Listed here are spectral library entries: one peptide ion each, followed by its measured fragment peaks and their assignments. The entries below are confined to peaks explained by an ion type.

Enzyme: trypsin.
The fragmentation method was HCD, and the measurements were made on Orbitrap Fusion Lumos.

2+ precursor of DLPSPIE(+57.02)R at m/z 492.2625
(157.097 289) [internal PS-CO]
(175.119 110) [y1]
(185.092 356) [internal PS]
(201.124 772) [a2]
(229.118 105) [b2]
(286.164 430) [y4++]
(329.680 63) [y5++]
(361.184 49) [y2]
(378.207 350) [y6++]
(474.268 93) [y3]
(554.294 41) [y4-NH3]
(571.321 999) [y4]
(658.351 464) [y5]
(737.388 39) [y6-H2O]
(755.405 812) [y6]
Probability correct: 90%